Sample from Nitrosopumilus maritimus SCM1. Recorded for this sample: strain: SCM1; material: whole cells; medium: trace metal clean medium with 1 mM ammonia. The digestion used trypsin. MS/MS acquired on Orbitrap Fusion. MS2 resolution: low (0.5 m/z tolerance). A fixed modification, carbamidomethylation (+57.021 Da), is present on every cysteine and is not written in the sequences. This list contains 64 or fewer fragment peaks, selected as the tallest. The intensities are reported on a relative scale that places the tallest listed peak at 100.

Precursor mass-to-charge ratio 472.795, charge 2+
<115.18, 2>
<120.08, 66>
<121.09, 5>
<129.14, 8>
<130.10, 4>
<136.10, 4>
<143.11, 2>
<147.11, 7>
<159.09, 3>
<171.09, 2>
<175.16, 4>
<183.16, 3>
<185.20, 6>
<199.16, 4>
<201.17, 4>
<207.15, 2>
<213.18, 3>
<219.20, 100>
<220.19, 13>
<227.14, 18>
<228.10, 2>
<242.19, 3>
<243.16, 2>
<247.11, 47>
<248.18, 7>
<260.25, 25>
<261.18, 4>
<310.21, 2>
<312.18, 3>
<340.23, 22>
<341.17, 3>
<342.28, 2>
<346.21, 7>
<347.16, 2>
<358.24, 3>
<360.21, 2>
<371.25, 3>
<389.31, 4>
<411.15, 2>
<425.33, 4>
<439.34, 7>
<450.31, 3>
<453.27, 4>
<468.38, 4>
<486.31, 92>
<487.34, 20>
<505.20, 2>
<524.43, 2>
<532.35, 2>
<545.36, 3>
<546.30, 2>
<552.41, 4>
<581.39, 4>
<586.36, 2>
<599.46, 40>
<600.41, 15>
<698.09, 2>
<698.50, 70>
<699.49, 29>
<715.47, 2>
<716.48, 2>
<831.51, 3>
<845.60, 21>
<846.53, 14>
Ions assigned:
  147.11 y1+
  260.25 y2+
  389.31 y3+
  486.31 y4+
  599.46 y5+
  698.50 y6+
  845.60 y7+
  247.11 b2+
  346.21 b3+
  129.14 y1-H2O+
  242.19 y2-H2O+
  371.25 y3-H2O+
  468.38 y4-H2O+
  581.39 y5-H2O+
  219.20 a2+
  120.08 imm. F
  487.34 y4+ isotope
  600.41 y5+ isotope
  699.49 y6+ isotope
  846.53 y7+ isotope
Putative IDs:
* VFVLPELK: 99%
Modifications: none; Elemental formula: C47H77N9O11; Bonds covered: 7 of 7; Protein match: Pyridoxamine 5'-phosphate oxidase-related FMN-binding (Nmar_0787, A9A5H2); Location: 124-131; Precursor neutral mass: 943.575 Da